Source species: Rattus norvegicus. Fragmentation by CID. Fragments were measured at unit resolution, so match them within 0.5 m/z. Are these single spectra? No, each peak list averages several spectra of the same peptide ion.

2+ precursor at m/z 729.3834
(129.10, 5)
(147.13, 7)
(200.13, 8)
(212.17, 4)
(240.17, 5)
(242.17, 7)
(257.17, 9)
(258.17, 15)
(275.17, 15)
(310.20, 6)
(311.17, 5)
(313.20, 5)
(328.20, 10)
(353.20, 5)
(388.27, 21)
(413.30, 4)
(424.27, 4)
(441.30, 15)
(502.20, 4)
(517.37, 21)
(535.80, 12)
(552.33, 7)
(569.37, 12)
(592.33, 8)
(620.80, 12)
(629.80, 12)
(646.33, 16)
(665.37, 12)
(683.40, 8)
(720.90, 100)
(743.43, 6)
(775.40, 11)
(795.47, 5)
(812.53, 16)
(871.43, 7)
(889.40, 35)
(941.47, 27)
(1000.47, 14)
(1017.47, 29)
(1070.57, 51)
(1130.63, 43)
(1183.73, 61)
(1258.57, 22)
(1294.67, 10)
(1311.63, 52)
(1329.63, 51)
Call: KAQLQNEEELQK
Estimated probability: 99%
Theoretical neutral mass: 1456.7522 Da
Order taken from the database: none
Fragment matches:
(129.10, 5) (y1-H2O)
(147.13, 7) (y1)
(200.13, 8) (b2)
(212.17, 4) (?)
(240.17, 5) (?)
(242.17, 7) (?)
(257.17, 9) (y2-H2O)
(258.17, 15) (y2-NH3)
(275.17, 15) (y2)
(310.20, 6) (b3-H2O)
(311.17, 5) (?)
(313.20, 5) (?)
(328.20, 10) (b3)
(353.20, 5) (?)
(388.27, 21) (y3)
(413.30, 4) (a4)
(424.27, 4) (b4-NH3)
(441.30, 15) (b4)
(502.20, 4) (?)
(517.37, 21) (y4)
(535.80, 12) (b9++)
(552.33, 7) (b5-NH3)
(569.37, 12) (b5)
(592.33, 8) (b10++)
(620.80, 12) (y10-H2O++)
(629.80, 12) (y10++)
(646.33, 16) (y5)
(665.37, 12) (b6-H2O or y11++)
(683.40, 8) (b6)
(720.90, 100) (?)
(743.43, 6) (?)
(775.40, 11) (y6)
(795.47, 5) (b7-NH3)
(812.53, 16) (b7)
(871.43, 7) (y7-H2O)
(889.40, 35) (y7)
(941.47, 27) (b8)
(1000.47, 14) (y8-NH3)
(1017.47, 29) (y8)
(1070.57, 51) (b9)
(1130.63, 43) (y9)
(1183.73, 61) (b10)
(1258.57, 22) (y10)
(1294.67, 10) (b11-NH3)
(1311.63, 52) (b11)
(1329.63, 51) (y11)